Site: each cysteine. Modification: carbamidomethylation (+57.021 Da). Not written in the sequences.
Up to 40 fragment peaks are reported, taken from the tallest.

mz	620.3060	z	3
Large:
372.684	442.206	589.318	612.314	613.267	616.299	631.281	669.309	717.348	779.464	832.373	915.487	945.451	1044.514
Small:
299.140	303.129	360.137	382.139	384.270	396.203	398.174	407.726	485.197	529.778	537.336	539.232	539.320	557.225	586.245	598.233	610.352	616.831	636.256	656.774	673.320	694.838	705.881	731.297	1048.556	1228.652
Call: ACAQTVLAVLYYEETK [fairly high]
PTMs: only the fixed ones | Monoisotopic mass: 1857.9183 Da | Mass error: -11.9 ppm | Share of listed intensity explained: 42% | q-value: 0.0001 | Organism: Homo sapiens | Neutral mass: 1857.896 Da | Residues whose order the peaks leave open: A1-V6, L7-A8, Y12-K16
Labelled peaks: 669.309 y5, 945.451 y7, 832.373 y6, 631.281 b6, 613.267 b6-H2O, 1044.514 y8, 705.881 y12-H2O(2+), 360.137 internal EET, 1228.652 y10

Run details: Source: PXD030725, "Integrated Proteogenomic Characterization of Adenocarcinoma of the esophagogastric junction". Sample origin: Homo sapiens. Experimental condition: material: esophagogastric junction tissue. The digesting enzyme was trypsin. Data were collected on autoflex.